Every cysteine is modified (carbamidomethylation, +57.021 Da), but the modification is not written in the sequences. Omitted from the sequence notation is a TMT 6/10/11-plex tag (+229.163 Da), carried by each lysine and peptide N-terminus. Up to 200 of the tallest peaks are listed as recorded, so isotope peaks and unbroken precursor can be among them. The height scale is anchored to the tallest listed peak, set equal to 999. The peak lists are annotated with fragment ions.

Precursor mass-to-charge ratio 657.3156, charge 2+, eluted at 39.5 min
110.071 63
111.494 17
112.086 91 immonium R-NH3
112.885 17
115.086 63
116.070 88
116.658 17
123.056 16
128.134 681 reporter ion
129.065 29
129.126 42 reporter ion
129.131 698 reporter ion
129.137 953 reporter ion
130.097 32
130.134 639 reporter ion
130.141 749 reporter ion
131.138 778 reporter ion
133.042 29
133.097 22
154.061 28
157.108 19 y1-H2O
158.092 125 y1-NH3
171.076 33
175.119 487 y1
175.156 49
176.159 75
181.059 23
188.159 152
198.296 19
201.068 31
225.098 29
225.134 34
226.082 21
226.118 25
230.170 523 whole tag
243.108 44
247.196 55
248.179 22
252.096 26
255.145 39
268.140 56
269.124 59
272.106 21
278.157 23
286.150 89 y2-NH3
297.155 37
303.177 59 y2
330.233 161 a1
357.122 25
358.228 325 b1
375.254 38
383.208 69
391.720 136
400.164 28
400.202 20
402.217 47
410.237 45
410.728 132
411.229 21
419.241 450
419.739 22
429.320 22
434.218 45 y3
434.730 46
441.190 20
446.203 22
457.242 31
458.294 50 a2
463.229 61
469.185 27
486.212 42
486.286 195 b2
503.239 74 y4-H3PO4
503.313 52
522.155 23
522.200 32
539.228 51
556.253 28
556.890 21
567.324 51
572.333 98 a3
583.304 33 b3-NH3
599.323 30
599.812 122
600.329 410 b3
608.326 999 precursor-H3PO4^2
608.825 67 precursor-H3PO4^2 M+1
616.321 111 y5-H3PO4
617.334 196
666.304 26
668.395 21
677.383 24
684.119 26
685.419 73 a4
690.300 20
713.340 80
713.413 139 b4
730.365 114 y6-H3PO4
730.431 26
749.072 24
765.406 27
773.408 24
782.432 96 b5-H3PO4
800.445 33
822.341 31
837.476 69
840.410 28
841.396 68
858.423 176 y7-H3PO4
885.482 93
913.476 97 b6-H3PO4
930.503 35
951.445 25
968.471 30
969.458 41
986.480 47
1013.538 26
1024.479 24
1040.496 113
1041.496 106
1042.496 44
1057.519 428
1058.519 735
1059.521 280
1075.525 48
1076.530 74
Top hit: QQNIS[+79.9663]MQR
Confidence: 0.99
Next best: none
Formula: C47[13C]4H90N16[15N]O19PS | Monoisotopic mass: 1312.6162 Da | Error: +0.4 ppm | Matched intensity: 61% | Species: Homo sapiens

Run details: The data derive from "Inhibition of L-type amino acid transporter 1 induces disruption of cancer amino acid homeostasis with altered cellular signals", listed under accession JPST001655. Sample organism: Homo sapiens. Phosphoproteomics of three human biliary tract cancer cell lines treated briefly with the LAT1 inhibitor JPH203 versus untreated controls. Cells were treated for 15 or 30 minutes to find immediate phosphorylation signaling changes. Experimental condition: material: biliary tract cancer cells; strain: KKU-100; time: 30 min; extract: Fe(III)-IMAC phosphopeptide enrichment. Enzyme: trypsin. The instrument used was Q Exactive.